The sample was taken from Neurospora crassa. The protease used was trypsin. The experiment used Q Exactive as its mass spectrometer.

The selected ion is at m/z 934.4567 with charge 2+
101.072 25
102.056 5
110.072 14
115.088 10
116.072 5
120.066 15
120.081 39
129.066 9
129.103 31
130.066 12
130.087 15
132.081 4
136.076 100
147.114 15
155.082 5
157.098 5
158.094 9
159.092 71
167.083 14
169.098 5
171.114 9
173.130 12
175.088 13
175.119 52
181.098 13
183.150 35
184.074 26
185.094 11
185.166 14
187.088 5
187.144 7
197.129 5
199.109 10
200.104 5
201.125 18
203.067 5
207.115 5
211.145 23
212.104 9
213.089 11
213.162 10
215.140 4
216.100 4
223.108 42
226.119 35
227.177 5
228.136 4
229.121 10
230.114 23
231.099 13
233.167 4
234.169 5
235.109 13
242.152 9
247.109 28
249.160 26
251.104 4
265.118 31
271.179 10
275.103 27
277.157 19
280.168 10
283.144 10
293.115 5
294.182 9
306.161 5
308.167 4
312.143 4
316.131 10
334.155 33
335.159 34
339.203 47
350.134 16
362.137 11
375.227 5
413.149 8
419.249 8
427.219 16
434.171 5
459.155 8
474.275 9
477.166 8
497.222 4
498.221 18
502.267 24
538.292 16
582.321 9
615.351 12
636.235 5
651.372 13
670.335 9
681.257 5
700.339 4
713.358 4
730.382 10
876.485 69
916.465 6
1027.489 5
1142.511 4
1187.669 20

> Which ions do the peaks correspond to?
y1 +K	147.114
y3 +ID	375.227
y4 +Y	538.292
y5 +L	651.372
y7 +PQ	876.485
y10 +PTI	1187.669
b2 +EY	293.115
b5 +SDW	681.257
y1-H2O	129.103
y1-NH3	130.087
b2-H2O	275.103
b3-H2O	362.137
b4-H2O	477.166
a1	102.056
a2	265.118
int IPQ	339.203
int PQLY	502.267
int PQLYI	615.351
int PQLYID	730.382
Q immonium	101.072
Y immonium	136.076
W immonium	159.092

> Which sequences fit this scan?
EYSDWPTIPQLYIDK (prob. 99%)

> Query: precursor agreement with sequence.
The calculated value is m/z 934.4593, and the resulting error is -2.7 ppm.

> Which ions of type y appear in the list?
y1, y3, y4, y5, y7 and y10.

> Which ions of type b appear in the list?
b2 and b5.

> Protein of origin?
Monothiol glutaredoxin-5, mitochondrial (NCU04098, Q1K6V6), residues 107 to 121.